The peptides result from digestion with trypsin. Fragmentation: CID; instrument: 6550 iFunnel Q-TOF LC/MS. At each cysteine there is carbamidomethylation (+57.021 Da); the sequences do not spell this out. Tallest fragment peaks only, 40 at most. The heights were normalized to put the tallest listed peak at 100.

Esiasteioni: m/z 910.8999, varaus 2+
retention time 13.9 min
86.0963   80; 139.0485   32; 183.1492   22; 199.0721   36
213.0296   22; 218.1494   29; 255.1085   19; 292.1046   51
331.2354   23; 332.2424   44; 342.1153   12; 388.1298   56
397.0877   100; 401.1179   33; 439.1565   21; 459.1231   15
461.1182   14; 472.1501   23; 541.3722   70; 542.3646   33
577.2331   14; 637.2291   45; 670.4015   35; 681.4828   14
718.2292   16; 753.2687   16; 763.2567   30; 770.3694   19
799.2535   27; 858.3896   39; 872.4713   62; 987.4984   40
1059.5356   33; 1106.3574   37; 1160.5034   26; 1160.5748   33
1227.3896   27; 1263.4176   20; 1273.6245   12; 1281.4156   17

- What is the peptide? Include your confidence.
  EGSCNNTADDSQ(deam)PILAK
Reliability: strong

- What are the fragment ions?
  86.0963 = immonium L/I, 218.1494 = y2, 331.2354 = y3, 541.3722 = y5, 670.4015 = y6, 763.2567 = b7, 872.4713 = y8, 987.4984 = y9, 1263.4176 = b12-17, 1273.6245 = y12

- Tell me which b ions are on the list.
  b7.

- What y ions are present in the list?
  y2, y3, y5, y6, y8, y9 and y12.

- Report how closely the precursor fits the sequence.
  theoretical_mz=910.9020; error=-2.3 ppm.

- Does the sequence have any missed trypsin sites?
  No missed cleavages.